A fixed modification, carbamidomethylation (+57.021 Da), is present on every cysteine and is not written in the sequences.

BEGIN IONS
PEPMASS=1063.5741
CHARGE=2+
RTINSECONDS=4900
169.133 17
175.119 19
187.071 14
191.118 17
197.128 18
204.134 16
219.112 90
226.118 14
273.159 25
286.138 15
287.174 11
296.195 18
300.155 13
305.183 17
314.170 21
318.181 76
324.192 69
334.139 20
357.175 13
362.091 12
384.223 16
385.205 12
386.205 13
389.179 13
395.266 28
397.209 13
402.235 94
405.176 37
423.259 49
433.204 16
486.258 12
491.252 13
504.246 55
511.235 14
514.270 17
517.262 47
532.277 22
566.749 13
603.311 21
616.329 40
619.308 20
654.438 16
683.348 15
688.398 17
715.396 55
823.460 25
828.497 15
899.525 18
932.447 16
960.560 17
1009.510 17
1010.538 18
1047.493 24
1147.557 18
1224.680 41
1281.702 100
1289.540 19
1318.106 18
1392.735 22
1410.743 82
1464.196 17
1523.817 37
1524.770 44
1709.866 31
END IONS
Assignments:
  204.134 y2 +GK
  305.183 y3 +T
  402.235 y4 +P
  517.262 y5 +D
  616.329 y6 +V
  715.396 y7 +V
  899.525 y9 +AI
  1224.680 y12 +PVE
  1281.702 y13 +G
  1410.743 y14 +E
  1523.817 y15 +I
  1709.866 y17 +DA
  219.112 b2 +FA
  318.181 b3 +V
  532.277 b5 +VD
  603.311 b6 +A
  287.174 y3-H2O
  384.223 y4-H2O
  385.205 y4-NH3
  1010.538 y10-H2O
  1392.735 y14-H2O
  514.270 b5-H2O
  191.118 a2
  169.133 internal PV-CO
  187.071 internal DA
  197.128 internal PV
  286.138 internal VDA
  300.155 internal DAI
  314.170 internal VVD
  397.209 internal IEGP
Rank 1: FAVVDAIEGPVEAIVVDPTGK, probability 0.99
Formula: C97H156N22O31 | Precursor error: +1.4 ppm | Explained intensity: 57% | Cleavages seen: 15 of 20 | Precursor neutral mass: 2125.134 Da | Residues whose order the peaks leave open: F1-A2, P10-E12, A13-I14, G20-K21

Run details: The protease used was trypsin. Fragmentation technique: HCD.